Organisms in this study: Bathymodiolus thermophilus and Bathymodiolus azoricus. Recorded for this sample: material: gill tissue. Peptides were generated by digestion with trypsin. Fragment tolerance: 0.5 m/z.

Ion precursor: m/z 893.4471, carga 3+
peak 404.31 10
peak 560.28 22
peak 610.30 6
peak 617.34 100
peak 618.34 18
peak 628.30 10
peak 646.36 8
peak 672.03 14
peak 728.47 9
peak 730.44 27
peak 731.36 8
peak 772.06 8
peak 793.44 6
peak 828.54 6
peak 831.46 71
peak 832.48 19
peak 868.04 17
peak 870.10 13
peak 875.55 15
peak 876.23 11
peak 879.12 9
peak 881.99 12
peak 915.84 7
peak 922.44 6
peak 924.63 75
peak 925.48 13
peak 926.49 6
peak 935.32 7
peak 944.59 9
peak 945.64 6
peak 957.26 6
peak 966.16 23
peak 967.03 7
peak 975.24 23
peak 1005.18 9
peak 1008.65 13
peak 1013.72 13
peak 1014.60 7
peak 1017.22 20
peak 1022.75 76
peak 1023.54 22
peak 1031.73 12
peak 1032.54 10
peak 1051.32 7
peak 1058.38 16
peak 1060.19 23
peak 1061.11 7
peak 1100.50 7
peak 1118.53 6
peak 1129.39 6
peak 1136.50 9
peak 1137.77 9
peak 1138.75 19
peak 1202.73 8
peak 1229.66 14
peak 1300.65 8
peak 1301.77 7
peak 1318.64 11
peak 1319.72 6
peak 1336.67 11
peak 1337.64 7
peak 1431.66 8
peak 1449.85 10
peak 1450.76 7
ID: ESGDGTVFETLSILGNNITIGGVDNR
P(correct): 0.99
Formula: C113H184N32O43
Monoisotopic mass: 2677.3195 Da
Precursor mass error: -0.0 ppm
Intensity explained: 72%
Bond coverage: 14 of 25
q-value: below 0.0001
Observed mass: 2677.319 Da
Residues whose order the peaks leave open: E1-V7, G15-N17, G22-V23, D24-R26
Fragment ions: 617.34 y6 | 1022.75 b20-18^2 | 924.63 b18^2 | 831.46 y8 | 730.44 y7 | 1060.19 b21^2 | 975.24 b19^2 | 966.16 b19-18^2 | 560.28 y5 | 1017.22 y19^2 | 832.48 y8 isotope | 868.04 b17^2 | 672.03 y13^2 | 1229.66 y12 | 870.10 y17-18^2 | 1031.73 b20^2 | 1336.67 b13 | 1318.64 b13-18 | 404.31 y3 | 628.30 b7-18 | 1449.85 b14 | 1136.50 b11 | 944.59 y9 | 879.12 y17^2 | 728.47 y14^2 | 731.36 y7 isotope | 772.06 y15^2 | 646.36 b7 | 1431.66 b14-18 | 1450.76 b14 isotope | 1337.64 b13 isotope | 922.44 b9 | 1118.53 b11-18 | 793.44 b8 | 828.54 y16^2 | 1319.72 b13-18 isotope | 945.64 y9 isotope